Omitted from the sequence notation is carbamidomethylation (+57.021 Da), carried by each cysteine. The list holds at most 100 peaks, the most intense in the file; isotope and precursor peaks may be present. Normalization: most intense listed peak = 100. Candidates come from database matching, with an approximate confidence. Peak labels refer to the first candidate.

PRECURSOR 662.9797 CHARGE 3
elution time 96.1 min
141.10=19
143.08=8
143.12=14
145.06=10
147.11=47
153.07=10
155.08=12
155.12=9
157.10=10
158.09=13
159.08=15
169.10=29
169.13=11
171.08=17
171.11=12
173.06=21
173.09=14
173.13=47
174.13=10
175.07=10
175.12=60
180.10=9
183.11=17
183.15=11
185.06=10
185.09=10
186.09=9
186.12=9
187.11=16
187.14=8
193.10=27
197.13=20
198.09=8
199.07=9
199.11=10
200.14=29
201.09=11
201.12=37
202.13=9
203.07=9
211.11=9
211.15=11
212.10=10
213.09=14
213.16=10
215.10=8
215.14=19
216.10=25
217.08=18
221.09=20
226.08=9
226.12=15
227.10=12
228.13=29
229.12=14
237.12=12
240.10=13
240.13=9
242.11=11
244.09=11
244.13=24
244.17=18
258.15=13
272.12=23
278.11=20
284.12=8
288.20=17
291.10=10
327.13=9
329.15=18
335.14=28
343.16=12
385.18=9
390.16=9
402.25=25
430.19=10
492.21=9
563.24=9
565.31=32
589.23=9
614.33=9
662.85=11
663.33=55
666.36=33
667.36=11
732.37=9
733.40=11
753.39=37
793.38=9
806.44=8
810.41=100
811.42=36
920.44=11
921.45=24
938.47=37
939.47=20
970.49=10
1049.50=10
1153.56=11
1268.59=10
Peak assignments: a2 145.06, y1-NH3 158.09, b2 173.06, y1 175.12, a3 244.13, b3 272.12, y2 288.20, b4 329.15, int. GYN 335.14, int. NLD 343.16, y3 402.25, int. NLDS 430.19, b5 492.21, y4 565.31, b6-NH3 589.23, y5 666.36, y5 iso1 667.36, y6 753.39, y7-NH3 793.38, y7 810.41, y7 iso1 811.42, y8-NH3 921.45, y8 938.47, y8 iso1 939.47, y9-NH3 1049.50, y10 1153.56, y11 1268.59
Ranking:
* DGVGYNLDSQQGSTYNLR	secure
Modifications: none | Theoretical neutral mass: 1985.9079 Da | Precursor mass error: +4.7 ppm | Intensity explained: 38% | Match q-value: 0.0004 | Source protein: P-type domain-containing protein (aagr-2, Q21750) | Protein positions: 58-75 | Neutral mass: 1985.917 Da | Order not shown by the fragments: D1-G2, N6-L7, S9-Q10

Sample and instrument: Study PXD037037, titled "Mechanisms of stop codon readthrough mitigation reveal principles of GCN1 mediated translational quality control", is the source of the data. The study covers Caenorhabditis elegans and Homo sapiens. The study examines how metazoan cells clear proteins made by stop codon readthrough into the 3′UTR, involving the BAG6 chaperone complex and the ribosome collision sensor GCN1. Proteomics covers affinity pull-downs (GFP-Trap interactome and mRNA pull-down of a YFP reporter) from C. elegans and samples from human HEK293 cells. The digestion used trypsin. Data were collected with HCD fragmentation on Q Exactive HF.